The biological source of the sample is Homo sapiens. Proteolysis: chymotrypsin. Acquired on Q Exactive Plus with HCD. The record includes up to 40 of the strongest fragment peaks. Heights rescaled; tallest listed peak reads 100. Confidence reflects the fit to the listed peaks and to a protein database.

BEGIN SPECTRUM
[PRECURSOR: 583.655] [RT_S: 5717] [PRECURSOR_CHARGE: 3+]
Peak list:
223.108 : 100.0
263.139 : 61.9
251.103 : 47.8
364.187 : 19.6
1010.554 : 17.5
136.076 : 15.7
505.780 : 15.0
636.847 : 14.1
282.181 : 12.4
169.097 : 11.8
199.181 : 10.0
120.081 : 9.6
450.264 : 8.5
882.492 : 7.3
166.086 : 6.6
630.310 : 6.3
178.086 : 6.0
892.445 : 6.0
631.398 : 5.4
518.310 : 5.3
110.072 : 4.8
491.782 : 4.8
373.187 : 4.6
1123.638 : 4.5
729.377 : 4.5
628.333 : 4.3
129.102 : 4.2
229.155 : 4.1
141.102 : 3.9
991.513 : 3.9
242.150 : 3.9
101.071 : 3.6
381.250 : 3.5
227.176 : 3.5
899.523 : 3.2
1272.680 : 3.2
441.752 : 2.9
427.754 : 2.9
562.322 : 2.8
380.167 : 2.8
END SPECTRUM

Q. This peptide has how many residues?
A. 15 residues.

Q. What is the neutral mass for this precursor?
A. (m/z − 1.00728) × 3 = 1747.943 Da.

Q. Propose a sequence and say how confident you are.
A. SYLLPAIVHINHQPF
Match confidence: 99%

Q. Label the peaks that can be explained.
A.
- 223.108: a2
- 263.139: y2
- 251.103: b2
- 364.187: b3
- 136.076: imm Y
- 636.847: y11++
- 282.181: LPA internal
- 169.097: PA internal
- 199.181: LL-CO internal
- 120.081: imm F
- 166.086: y1
- 892.445: y7
- 518.310: PAIVH internal
- 110.072: imm H
- 373.187: y3-H2O
- 628.333: y11-NH3++
- 141.102: PA-CO internal
- 991.513: y8
- 101.071: imm Q
- 381.250: PAIV internal
- 227.176: LL internal
- 1272.680: y11
- 380.167: NHQ internal

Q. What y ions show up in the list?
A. y1, y2, y7, y8 and y11.